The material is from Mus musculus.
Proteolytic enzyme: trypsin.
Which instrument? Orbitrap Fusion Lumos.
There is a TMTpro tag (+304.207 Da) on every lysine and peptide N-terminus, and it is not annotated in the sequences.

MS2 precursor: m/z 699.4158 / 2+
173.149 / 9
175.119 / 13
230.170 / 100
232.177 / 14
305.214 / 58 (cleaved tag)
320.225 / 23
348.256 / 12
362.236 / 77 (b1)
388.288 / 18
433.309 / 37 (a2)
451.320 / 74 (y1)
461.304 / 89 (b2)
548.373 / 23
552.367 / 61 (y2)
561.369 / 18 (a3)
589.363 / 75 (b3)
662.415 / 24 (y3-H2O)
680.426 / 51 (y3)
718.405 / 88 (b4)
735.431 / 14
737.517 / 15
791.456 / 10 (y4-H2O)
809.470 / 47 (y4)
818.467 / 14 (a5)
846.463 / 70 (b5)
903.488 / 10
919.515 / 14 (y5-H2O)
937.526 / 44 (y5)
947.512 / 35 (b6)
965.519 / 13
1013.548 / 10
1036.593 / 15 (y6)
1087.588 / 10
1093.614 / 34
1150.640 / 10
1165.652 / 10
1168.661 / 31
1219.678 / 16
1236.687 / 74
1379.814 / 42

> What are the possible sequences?
GVQEQTK
Probability correct: 0.99

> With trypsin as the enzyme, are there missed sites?
Count: 0.

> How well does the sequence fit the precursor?
The computed m/z is 699.4158; the error is therefore -0.1 ppm.

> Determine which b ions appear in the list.
b1, b2, b3, b4, b5 and b6.